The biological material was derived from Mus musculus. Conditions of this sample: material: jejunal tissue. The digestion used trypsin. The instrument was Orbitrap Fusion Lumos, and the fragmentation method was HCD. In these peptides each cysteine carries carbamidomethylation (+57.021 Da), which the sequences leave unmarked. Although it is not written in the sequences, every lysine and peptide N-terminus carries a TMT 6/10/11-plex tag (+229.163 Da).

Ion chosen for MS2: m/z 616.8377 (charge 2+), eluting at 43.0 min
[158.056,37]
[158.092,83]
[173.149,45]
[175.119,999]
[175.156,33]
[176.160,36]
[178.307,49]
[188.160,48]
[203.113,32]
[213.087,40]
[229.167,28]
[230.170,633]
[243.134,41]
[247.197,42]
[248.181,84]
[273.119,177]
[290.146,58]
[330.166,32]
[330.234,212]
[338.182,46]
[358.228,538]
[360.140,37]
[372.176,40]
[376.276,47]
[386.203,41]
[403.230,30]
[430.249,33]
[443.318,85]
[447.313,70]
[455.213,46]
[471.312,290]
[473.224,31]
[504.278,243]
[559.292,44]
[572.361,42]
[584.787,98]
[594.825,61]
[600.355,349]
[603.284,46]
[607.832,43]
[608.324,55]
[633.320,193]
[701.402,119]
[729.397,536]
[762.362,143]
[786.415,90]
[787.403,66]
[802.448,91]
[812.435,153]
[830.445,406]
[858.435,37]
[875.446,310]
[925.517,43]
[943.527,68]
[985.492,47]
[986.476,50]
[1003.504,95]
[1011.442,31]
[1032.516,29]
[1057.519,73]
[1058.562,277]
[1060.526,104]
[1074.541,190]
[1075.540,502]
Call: QIEETIDR [confident, 99%]
Error: -0.2 ppm | Matched intensity: 74% | Bonds covered: 7 of 7 | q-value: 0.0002 | Source protein: Annexin A5 (Anxa5, P48036) | Termini: one end was not made by the enzyme | Residues the ladder does not order: none
Peak annotations:
y1	175.12
cleaved tag	230.17
b1	358.23
b4	729.40
b5	830.45
b3	600.36
y7	875.45
b2	471.31
b7	1058.56
y4	504.28
a1	330.23
y5	633.32
y2-NH3	273.12
b5-H2O	812.44
y6	762.36
a4	701.40
a5	802.45
a2	443.32
y1-NH3	158.09
b6	943.53
y2	290.15
prec-NH3²⁺	608.32
prec-H2O²⁺	607.83
b6-H2O	925.52
a3	572.36
y3-NH3	386.20
IE internal	243.13
IEE internal	372.18
EET internal	360.14
TID internal	330.17
IEET internal	473.22
y3	403.23